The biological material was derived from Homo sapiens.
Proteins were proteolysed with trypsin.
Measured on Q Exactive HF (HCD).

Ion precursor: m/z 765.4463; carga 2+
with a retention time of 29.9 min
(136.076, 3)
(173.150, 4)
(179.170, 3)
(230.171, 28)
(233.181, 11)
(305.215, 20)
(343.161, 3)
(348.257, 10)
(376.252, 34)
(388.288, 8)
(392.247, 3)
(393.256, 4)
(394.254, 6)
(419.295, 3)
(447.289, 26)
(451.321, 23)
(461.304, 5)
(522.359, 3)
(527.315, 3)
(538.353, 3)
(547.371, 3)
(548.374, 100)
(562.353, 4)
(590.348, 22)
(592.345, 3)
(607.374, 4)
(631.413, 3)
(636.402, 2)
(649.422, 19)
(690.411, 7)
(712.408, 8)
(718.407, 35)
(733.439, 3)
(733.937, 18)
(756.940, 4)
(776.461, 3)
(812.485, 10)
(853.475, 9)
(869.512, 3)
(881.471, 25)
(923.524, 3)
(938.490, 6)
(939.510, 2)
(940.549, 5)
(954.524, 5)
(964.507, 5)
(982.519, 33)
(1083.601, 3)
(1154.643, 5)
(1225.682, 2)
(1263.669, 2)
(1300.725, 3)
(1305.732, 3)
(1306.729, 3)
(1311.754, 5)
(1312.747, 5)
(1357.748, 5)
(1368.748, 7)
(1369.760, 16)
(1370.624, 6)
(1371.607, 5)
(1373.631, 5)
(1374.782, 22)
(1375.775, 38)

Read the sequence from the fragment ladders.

With a charge of 2+, the precursor at m/z 765.4463 amounts to 1528.878 Da as a neutral molecule.

y ions: C-terminus first, starting mass water plus a proton (19.018):
y1 451.321: +432.303 = K(+304.21)
y2 548.374: +97.053 = P
y3 649.422: +101.048 = T
y4 812.485: +163.063 = Y
y5 940.549: +128.064 = Q
y6 1083.601: +143.052 = E(+14.02)
y7 1154.643: +71.042 = A
Subtract the last y ion from the whole peptide (MH+): 375.24 = A with the terminal +304.21

b ladder, read from the N-terminal end, beginning with a proton (1.007):
b1 376.252: +375.245 = A with the terminal +304.21
b2 447.289: +71.037 = A
b3 590.348: +143.059 = E(+14.02)
b4 718.407: +128.059 = Q
b5 881.471: +163.064 = Y
b6 982.519: +101.048 = T
What is left from the last b ion to MH+ less water: 529.36 = maybe K(+304.21) + P; order not shown

Peptide match [TMTpro]-AAE[Methyl]QYTPK[TMTpro]; calc. mass 1528.875 Da.

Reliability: highly likely, 90%
Ions assigned:
| m/z | ion |
|---|---|
| 136.076 | immonium Y |
| 305.215 | intact tag |
| 343.161 | int AE[Methyl]Q |
| 348.257 | a1 |
| 376.252 | b1 |
| 419.295 | a2 |
| 447.289 | b2 |
| 451.321 | y1 |
| 548.374 | y2 |
| 562.353 | a3 |
| 590.348 | b3 |
| 631.413 | y3-H2O |
| 649.422 | y3 |
| 690.411 | a4 |
| 718.407 | b4 |
| 756.940 | parent-NH3^2 |
| 812.485 | y4 |
| 853.475 | a5 |
| 881.471 | b5 |
| 923.524 | y5-NH3 |
| 940.549 | y5 |
| 954.524 | a6 |
| 964.507 | b6-H2O |
| 982.519 | b6 |
| 1083.601 | y6 |
| 1154.643 | y7 |